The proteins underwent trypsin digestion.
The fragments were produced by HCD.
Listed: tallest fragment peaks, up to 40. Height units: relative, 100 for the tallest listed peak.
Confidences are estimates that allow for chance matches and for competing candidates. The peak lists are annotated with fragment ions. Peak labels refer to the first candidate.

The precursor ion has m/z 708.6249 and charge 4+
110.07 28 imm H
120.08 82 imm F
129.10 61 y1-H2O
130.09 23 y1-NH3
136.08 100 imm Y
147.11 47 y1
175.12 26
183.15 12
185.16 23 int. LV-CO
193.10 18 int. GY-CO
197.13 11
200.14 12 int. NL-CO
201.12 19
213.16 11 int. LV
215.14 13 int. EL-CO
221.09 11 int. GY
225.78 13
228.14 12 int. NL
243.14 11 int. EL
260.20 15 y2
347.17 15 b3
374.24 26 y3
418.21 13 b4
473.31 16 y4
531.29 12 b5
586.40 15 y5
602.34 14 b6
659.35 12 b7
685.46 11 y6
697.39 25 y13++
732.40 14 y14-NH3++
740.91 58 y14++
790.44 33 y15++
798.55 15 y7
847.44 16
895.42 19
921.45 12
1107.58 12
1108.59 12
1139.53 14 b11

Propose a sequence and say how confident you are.
FAQALAGMGYELVSGGTENHLVLVNLK
Assignment confidence: secure

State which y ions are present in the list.
y1, y2, y3, y4, y5, y6, y7, y13, y14 and y15.

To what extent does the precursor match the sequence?
A theoretical m/z of 708.6245 puts the error at +0.6 ppm.

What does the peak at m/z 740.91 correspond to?
For m/z 740.91, the assignment is y14++: the last 14 residues (SGGTENHLVLVNLK), charge 2+.

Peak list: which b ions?
b3, b4, b5, b6, b7 and b11.